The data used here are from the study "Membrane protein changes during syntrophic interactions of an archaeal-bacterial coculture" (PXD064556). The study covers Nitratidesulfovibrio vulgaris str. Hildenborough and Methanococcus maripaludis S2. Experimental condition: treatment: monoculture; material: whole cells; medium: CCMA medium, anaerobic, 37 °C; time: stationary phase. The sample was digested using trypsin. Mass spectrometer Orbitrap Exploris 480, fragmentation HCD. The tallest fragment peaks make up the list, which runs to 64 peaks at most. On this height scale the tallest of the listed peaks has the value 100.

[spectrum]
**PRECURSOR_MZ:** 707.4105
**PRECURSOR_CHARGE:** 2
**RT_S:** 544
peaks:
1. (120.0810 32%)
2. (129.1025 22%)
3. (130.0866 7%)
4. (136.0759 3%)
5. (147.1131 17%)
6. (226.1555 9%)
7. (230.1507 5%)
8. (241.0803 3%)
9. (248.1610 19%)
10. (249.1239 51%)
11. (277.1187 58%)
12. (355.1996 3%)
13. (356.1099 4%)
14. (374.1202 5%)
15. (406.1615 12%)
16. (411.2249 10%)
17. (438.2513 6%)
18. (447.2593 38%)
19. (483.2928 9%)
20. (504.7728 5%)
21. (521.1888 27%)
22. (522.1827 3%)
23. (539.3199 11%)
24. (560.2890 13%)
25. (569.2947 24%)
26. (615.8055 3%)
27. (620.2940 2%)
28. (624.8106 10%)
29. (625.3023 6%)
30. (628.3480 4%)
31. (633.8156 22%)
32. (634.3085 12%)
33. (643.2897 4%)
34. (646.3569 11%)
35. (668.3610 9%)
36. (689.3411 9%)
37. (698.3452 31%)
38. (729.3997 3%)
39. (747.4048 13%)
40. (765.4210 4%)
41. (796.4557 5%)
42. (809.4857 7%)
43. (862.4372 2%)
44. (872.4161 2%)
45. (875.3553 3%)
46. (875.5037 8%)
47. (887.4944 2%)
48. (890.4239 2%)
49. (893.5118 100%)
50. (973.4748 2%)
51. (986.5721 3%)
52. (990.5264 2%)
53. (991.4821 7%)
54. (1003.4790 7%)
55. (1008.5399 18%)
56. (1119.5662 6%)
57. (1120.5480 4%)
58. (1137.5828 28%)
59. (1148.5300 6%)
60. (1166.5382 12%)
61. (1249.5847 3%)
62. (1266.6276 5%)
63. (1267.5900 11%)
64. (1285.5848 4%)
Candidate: GKEIVDKNIQAAK, probability 0.85
Theoretical neutral mass: 1412.7987 Da
Precursor mass error: +5.5 ppm
Share of listed intensity explained: 8%
From protein: 2-oxoglutarate synthase subunit KorA (MMP0306, Q6M0G5)
Taxon: Methanococcus maripaludis
Observed mass: 1412.806 Da
Order not shown by the fragments: G1-I4, D6-A12
Interpreted peaks: 147.11 y1, 887.49 y8, 986.57 y9, 129.10 y1-18, 130.09 y1-17, 411.22 b4-17
Probable second peptide in the scan: FEEDPKEKYTK [z=2] - 248.16 y2, 277.12 b2, 406.16 b3, 521.19 b4, 539.32 y4, 668.36 y5, 796.46 y6, 893.51 y7, 1003.48 b8, 1008.54 y8, 1137.58 y9, 1166.54 b9, 1266.63 y10, 1267.59 b10